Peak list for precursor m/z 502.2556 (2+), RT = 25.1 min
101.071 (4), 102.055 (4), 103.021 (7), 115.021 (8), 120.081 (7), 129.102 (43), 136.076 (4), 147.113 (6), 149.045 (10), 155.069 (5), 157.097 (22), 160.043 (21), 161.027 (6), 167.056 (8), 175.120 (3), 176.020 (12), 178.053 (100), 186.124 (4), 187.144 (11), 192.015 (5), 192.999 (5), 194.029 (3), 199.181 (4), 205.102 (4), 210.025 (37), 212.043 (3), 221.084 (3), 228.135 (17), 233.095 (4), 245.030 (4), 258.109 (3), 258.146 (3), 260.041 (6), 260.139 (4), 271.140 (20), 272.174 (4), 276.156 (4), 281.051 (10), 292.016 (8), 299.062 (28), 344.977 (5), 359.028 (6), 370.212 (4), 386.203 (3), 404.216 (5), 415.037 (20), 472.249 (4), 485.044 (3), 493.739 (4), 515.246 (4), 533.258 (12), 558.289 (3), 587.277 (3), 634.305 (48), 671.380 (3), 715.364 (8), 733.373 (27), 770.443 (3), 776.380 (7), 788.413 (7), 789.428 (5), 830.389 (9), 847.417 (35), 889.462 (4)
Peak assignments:
- 147.113: y(1)
- 276.156: y(2)
- 404.216: y(3)
- 533.258: y(4)
- 634.305: y(5)
- 733.373: y(6)
- 847.417: y(7)
- 157.097: b(1)
- 271.140: b(2)
- 370.212: b(3)
- 258.146: y(2)-H2O
- 386.203: y(3)-H2O
- 515.246: y(4)-H2O
- 715.364: y(6)-H2O
- 830.389: y(7)-NH3
- 129.102: a(1)
- 493.739: precursor-NH3 2+
- 101.071: Q immonium
- 102.055: E immonium
Peptide call: [+43.0058]-LNVTEQEK - strong, 90%
PTMs: carbamylation on the N-terminus | Molecular formula: C41H70N12O17 | Theoretical neutral mass: 1002.4982 Da | Bonds covered: 7 of 7 | Species: Homo sapiens | Observed mass: 1002.497 Da | Order taken from the database: none

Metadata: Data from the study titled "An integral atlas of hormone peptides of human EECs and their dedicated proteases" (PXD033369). The sample was sourced from Homo sapiens. The proteins underwent trypsin digestion. MS instrument: Orbitrap Exploris 480.